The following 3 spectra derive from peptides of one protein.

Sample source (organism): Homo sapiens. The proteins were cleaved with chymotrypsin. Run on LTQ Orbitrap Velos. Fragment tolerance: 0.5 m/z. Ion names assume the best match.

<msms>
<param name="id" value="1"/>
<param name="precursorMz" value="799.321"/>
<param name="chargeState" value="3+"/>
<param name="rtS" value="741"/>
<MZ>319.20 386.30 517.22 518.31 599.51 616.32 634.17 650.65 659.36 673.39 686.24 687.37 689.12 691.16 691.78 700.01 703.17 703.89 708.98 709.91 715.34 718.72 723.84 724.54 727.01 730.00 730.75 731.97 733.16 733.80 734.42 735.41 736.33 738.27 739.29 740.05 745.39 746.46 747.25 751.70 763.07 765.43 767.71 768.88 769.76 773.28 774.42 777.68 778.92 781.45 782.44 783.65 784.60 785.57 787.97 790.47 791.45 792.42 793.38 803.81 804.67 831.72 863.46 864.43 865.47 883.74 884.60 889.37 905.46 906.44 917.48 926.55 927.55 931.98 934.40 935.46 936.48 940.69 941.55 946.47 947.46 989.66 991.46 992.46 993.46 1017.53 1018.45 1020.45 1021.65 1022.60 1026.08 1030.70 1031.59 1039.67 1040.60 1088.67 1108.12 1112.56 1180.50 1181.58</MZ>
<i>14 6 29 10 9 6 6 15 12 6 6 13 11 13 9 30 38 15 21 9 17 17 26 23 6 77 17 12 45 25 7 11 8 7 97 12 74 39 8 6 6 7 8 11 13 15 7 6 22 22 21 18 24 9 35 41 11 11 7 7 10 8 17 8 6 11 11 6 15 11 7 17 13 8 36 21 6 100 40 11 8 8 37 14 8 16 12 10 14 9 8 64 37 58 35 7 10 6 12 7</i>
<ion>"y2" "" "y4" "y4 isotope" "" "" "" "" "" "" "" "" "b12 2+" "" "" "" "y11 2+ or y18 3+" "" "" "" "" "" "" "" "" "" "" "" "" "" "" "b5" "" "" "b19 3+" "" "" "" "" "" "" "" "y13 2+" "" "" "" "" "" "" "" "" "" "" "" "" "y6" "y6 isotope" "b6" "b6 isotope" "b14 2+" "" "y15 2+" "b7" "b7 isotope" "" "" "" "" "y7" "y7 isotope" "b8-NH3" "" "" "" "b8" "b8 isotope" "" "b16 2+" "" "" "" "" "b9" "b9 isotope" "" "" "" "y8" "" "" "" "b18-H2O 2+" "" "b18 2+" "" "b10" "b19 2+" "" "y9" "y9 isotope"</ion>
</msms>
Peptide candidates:
1. C[Carbamidomethyl]EC[Carbamidomethyl]REGAAGPKC[Carbamidomethyl]DDC[Carbamidomethyl]LPTHY (prob. 99%)

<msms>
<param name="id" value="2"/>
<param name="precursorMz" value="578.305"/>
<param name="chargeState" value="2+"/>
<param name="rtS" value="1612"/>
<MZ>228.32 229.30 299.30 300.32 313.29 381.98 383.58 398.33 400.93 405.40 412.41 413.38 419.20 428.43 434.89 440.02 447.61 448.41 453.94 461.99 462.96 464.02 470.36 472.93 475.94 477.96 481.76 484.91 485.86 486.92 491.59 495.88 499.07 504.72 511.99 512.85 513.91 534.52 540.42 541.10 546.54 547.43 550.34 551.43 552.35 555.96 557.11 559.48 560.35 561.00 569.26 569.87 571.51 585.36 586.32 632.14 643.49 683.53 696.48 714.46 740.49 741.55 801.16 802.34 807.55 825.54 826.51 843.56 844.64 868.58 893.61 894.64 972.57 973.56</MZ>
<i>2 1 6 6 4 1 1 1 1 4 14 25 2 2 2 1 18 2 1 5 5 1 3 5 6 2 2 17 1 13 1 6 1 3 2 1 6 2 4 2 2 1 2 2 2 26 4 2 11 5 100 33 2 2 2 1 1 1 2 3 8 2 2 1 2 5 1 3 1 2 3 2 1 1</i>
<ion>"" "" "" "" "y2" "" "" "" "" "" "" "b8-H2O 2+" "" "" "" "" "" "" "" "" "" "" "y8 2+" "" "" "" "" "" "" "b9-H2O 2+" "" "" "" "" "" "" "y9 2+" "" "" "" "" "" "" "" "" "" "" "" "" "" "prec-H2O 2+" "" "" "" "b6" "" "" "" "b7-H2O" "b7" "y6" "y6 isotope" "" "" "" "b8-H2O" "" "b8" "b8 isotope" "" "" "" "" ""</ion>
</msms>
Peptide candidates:
1. ESAKGLKEFF (prob. 99%)

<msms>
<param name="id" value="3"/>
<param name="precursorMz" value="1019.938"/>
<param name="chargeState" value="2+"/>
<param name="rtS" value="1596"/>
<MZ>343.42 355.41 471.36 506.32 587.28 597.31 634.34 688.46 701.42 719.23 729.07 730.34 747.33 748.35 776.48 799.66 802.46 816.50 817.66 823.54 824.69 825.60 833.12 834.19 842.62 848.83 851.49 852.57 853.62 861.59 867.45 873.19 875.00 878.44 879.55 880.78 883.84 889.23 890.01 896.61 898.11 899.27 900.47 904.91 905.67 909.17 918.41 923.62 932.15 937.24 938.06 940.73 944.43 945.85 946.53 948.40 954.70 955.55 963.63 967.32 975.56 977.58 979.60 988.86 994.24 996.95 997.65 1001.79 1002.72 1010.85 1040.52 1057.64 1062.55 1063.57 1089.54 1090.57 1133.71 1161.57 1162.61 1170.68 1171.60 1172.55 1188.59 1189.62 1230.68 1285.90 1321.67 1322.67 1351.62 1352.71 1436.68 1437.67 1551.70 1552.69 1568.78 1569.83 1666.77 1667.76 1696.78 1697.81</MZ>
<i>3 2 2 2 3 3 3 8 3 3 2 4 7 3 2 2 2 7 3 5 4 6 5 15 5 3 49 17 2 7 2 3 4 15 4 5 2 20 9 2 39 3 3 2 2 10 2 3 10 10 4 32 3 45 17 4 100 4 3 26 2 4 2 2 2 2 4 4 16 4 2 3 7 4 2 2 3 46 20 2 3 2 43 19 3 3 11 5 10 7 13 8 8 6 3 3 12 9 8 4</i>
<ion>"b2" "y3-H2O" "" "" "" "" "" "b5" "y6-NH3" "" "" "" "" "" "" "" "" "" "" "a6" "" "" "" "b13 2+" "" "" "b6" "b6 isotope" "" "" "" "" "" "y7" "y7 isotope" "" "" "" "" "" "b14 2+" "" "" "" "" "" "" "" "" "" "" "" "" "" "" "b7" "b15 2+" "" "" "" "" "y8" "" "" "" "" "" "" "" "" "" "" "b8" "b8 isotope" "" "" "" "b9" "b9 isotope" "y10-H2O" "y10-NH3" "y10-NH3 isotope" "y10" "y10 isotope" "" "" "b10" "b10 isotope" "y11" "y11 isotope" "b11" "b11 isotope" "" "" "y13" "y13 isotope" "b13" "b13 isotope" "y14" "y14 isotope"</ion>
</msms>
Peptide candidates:
1. WRQGC[Carbamidomethyl]YPNVC[Carbamidomethyl]DDDQLL (prob. 99%)

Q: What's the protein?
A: Netrin-G2 (NTNG2, Q96CW9).

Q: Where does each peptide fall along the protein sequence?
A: ESAKGLKEFF (238-247), CECREGAAGPKCDDCLPTHY (427-446), WRQGCYPNVCDDDQLL (447-462).

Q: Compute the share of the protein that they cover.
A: Sequence coverage: 46/530 residues, 9%.